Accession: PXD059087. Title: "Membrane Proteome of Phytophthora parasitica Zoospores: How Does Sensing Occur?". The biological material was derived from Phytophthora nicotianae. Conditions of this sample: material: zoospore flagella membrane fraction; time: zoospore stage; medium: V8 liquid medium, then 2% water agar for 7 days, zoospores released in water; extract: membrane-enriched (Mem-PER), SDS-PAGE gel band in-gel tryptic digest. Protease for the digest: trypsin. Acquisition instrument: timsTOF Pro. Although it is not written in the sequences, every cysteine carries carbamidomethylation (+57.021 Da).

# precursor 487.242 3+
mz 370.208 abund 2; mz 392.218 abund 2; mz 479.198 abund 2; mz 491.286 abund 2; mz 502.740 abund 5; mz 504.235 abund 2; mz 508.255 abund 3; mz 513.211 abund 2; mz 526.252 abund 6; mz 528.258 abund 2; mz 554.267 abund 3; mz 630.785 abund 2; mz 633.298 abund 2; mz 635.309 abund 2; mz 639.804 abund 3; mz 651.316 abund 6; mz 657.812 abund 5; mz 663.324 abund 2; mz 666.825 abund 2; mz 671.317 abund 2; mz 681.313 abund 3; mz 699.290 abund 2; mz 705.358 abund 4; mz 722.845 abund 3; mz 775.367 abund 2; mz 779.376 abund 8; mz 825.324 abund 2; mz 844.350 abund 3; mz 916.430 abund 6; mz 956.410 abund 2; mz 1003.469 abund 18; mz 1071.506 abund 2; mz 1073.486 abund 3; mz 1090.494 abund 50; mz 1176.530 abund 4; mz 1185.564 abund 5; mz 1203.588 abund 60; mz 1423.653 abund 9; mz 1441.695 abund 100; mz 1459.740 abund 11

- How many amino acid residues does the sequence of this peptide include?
  13 residues long.

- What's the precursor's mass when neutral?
  1458.704 Da, which is the difference m/z − 1.00728 multiplied by 3.

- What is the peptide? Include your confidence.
  * QQLSSHQCVGSTK, probability 0.99

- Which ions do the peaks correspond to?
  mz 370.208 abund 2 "b3"; mz 392.218 abund 2 "y4"; mz 479.198 abund 2 "n/a"; mz 491.286 abund 2 "y5"; mz 502.740 abund 5 "n/a"; mz 504.235 abund 2 "n/a"; mz 508.255 abund 3 "n/a"; mz 513.211 abund 2 "n/a"; mz 526.252 abund 6 "n/a"; mz 528.258 abund 2 "n/a"; mz 554.267 abund 3 "n/a"; mz 630.785 abund 2 "n/a"; mz 633.298 abund 2 "y6-H2O"; mz 635.309 abund 2 "n/a"; mz 639.804 abund 3 "n/a"; mz 651.316 abund 6 "y6"; mz 657.812 abund 5 "y12-NH3^2"; mz 663.324 abund 2 "b6-H2O"; mz 666.825 abund 2 "n/a"; mz 671.317 abund 2 "n/a"; mz 681.313 abund 3 "n/a"; mz 699.290 abund 2 "n/a"; mz 705.358 abund 4 "n/a"; mz 722.845 abund 3 "n/a"; mz 775.367 abund 2 "n/a"; mz 779.376 abund 8 "y7"; mz 825.324 abund 2 "n/a"; mz 844.350 abund 3 "n/a"; mz 916.430 abund 6 "y8"; mz 956.410 abund 2 "n/a"; mz 1003.469 abund 18 "y9"; mz 1071.506 abund 2 "n/a"; mz 1073.486 abund 3 "y10-NH3"; mz 1090.494 abund 50 "y10"; mz 1176.530 abund 4 "n/a"; mz 1185.564 abund 5 "y11-H2O"; mz 1203.588 abund 60 "y11"; mz 1423.653 abund 9 "n/a"; mz 1441.695 abund 100 "n/a"; mz 1459.740 abund 11 "n/a"

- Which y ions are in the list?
  y4, y5, y6, y7, y8, y9, y10 and y11.

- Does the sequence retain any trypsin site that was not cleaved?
  Missed cleavages: none.

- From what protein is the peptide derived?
  Uncharacterized protein (AM587_10004340, A0A0W8CW84), residues 2922 to 2934 (shared; other genes: 4).